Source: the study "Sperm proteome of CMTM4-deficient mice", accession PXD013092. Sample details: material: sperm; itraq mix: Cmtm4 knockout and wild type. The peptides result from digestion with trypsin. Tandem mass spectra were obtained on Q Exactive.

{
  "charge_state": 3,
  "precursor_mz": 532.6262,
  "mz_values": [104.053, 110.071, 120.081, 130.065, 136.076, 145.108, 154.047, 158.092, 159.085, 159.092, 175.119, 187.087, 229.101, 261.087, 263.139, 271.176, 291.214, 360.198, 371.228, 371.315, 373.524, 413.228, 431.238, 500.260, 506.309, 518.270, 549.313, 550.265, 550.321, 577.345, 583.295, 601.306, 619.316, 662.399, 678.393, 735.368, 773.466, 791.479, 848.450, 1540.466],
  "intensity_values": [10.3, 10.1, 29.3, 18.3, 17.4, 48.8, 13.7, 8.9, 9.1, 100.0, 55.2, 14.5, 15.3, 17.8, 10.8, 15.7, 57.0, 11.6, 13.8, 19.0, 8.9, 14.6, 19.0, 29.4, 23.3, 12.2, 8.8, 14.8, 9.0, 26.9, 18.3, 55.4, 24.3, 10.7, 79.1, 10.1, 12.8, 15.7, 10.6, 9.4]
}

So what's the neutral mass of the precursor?
Neutral mass: 1594.857 Da; formula: (m/z − 1.00728) × 3.

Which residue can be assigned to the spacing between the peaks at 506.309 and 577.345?
That is a gap of 71.036, so it matches alanine (A) (residue mass 71.037).

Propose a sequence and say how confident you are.
(+144.10)-GASASTWLTAFALR
Confidence: 99%

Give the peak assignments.
120.081 imm(F), 145.108 tag ion, 158.092 y1-NH3, 159.092 imm(W), 175.119 y1, 271.176 y2-NH3, 360.198 b3, 413.228 b4-H2O, 431.238 b4, 500.260 b5-H2O, 506.309 y4, 518.270 b5, 577.345 y5, 601.306 b6-H2O, 619.316 b6, 678.393 y6, 773.466 y7-H2O, 791.479 y7

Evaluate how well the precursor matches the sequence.
Compared with the calculated m/z (532.6269), the error amounts to -1.3 ppm.